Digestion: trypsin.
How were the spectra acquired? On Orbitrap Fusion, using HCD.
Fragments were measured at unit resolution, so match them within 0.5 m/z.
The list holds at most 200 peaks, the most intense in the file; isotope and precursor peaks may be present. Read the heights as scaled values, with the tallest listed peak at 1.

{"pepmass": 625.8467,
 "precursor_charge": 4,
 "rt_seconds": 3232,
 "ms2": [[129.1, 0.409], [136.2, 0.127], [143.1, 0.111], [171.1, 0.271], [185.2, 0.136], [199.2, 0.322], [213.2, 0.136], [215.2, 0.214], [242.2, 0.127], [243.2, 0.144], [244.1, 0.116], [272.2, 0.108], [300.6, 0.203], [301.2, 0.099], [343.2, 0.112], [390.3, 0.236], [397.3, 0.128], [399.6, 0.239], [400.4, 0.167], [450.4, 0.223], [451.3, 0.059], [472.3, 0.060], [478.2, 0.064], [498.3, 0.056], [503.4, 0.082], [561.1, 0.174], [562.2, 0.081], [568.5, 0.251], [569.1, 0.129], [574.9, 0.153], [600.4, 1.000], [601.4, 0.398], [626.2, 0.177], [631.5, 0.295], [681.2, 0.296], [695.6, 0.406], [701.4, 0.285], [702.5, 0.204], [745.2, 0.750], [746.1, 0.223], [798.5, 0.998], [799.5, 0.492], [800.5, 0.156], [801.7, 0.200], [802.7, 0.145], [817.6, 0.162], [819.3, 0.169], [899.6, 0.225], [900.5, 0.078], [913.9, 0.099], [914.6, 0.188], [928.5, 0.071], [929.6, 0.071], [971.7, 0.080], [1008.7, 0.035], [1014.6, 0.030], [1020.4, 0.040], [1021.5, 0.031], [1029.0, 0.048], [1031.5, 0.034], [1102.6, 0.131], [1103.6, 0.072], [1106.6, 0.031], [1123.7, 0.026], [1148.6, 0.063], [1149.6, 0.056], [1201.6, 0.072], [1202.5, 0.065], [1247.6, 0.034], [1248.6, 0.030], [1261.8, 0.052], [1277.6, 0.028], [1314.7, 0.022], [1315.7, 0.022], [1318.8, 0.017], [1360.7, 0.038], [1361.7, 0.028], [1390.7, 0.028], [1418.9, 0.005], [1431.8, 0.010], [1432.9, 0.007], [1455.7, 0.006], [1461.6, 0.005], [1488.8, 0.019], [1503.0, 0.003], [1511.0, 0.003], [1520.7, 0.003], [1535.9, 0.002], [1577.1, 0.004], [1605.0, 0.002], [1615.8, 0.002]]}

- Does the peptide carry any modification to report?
  No, nothing to report.

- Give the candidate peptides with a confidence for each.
  LKDQTDGKYVLVAGITPTPLGEGK
Reliability: 99%

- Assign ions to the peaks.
  129.1 → y1-H2O
136.2 → immonium Y
242.2 → b2
243.2 → b4^2
390.3 → y4
450.4 → y9^2
503.4 → y5
574.9 → b10^2
600.4 → y6
601.4 → y6+i
631.5 → b11^2
681.2 → b12^2
701.4 → y7 or b6
745.2 → b14^2
798.5 → y8
799.5 → y8+i
801.7 → b15^2
899.6 → y9
900.5 → y9+i
1008.7 → y20^2
1031.5 → b9-H2O
1123.7 → y12-NH3
1148.6 → b10
1149.6 → b10+i
1261.8 → b11
1360.7 → b12
1361.7 → b12+i
1431.8 → b13
1432.9 → b13+i
1488.8 → b14

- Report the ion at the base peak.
  Peak m/z 600.4 -> y6: the last 6 residues (PLGEGK), charge 1+.

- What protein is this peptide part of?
  Monofunctional C1-tetrahydrofolate synthase, mitochondrial (Mthfd1l, Q3V3R1), residues 405 to 428.

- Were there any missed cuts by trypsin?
  Yes, 2; the enzyme did not cut after K2 and K8.